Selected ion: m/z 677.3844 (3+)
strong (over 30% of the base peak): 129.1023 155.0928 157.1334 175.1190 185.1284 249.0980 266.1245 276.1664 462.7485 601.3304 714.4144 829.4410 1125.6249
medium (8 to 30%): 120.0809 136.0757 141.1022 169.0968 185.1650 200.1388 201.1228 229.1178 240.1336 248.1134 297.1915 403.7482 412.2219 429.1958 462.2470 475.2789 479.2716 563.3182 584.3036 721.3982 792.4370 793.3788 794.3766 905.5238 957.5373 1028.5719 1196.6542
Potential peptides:
1. HQKVVEIAPAKDLPVETR 60%
2. HQKVVELAPAKDLPVETR 35%
The sequence fits with Ile and with Leu.
Precursor neutral mass: 2029.131 Da
Ion assignments (first sequence): 175.1190: y1; 276.1664: y2; 601.3304: y5; 714.4144: y6; 829.4410: y7; 957.5373: y8; 479.2716: y8²⁺; 1028.5719: y9; 1125.6249: y10; 563.3182: y10²⁺; 1196.6542: y11; 266.1245: b2; 721.3982: b6; 905.5238: b8; 584.3036: y5-NH3; 248.1134: b2-H2O; 249.0980: b2-NH3; 475.2789: b4-H2O; 141.1022: int. AP-CO; 157.1334: int. IA-CO; 169.0968: int. AP; 185.1284: int. IA; 200.1388: int. AK; 201.1228: int. VE-CO; 229.1178: int. VE; 240.1336: int. APA; 297.1915: int. PAK; 412.2219: int. PAKD

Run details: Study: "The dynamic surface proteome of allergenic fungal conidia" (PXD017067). Sample details: organism: Alternaria alternata; material: resting conidia. The digesting enzyme was trypsin. Which instrument? Q Exactive.